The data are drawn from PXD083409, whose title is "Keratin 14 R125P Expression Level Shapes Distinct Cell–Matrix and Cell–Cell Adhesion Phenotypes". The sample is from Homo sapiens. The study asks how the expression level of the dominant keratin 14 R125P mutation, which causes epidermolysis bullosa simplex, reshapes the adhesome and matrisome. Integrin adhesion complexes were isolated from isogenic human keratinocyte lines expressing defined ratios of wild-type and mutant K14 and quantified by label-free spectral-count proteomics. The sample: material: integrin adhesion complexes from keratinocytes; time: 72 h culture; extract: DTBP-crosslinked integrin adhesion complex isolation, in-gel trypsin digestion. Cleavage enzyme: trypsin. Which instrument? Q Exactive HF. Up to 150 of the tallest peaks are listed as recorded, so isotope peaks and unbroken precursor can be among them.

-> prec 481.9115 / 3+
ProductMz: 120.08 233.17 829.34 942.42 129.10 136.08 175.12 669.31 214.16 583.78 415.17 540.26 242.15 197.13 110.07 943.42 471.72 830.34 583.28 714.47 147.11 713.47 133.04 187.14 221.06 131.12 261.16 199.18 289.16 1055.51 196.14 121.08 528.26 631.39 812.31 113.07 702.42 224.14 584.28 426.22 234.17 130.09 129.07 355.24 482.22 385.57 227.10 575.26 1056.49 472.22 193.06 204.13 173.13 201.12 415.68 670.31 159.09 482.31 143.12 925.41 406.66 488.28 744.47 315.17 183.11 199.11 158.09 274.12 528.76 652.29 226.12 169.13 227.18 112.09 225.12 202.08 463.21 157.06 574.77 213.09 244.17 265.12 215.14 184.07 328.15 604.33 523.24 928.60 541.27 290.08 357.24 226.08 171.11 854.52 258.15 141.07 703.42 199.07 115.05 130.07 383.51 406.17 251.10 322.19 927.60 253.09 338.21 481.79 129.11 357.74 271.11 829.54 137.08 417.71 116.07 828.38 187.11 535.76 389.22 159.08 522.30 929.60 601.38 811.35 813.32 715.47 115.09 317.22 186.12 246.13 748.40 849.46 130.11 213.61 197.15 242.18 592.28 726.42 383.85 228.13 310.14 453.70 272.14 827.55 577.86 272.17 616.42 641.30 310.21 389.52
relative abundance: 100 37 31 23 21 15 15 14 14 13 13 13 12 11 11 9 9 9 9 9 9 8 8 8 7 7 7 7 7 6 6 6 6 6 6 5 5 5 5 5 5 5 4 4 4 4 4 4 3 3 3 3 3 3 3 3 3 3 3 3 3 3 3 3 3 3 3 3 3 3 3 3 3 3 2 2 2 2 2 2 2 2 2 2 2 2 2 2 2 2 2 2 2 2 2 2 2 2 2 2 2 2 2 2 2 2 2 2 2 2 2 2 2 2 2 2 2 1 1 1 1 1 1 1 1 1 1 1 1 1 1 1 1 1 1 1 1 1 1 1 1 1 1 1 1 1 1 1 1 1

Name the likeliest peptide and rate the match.
1. FLQLLC[Carbamidomethyl]ENHNR - secure, 99%

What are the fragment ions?
175.12 = y1, 289.16 = y2, 426.22 = y3, 213.61 = y3^2, 540.26 = y4, 669.31 = y5, 829.34 = y6, 415.17 = y6^2, 942.42 = y7, 471.72 = y7^2, 1055.51 = y8, 528.26 = y8^2, 261.16 = b2, 389.22 = b3, 158.09 = y1-NH3, 272.14 = y2-NH3, 523.24 = y4-NH3, 812.31 = y6-NH3, 406.17 = y6-H2O^2, 406.66 = y6-NH3^2, 583.28 = y9-H2O^2, 583.78 = y9-NH3^2, 233.17 = a2, 199.18 = internal-LL-CO, 214.16 = internal-LQ-CO, 227.18 = internal-LL, 242.15 = internal-LQ, 246.13 = internal-LC[Carbamidomethyl]-CO, 274.12 = internal-LC[Carbamidomethyl], 290.08 = internal-C[Carbamidomethyl]E, 355.24 = internal-LQL, 110.07 = H immonium, 112.09 = R-NH3 immonium, 120.08 = F immonium, 129.11 = R immonium, 133.04 = C(cam) immonium, 121.08 = F immonium isotope, 234.17 = a2 isotope, 415.68 = y6^2 isotope, 472.22 = y7^2 isotope, 528.76 = y8^2 isotope, 541.27 = y4 isotope, 584.28 = y9-NH3^2 isotope, 670.31 = y5 isotope, 830.34 = y6 isotope, 943.42 = y7 isotope

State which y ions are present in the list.
y1, y2, y3, y4, y5, y6, y7 and y8.

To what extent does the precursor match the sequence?
The computed m/z is 481.9102; the error is therefore +2.6 ppm.

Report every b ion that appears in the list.
b2 and b3.

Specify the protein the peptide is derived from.
Inositol 1,4,5-trisphosphate-gated calcium channel ITPR1 (ITPR1, Q14643), residues 1980 to 1990 (other genes whose proteins hold it: 2).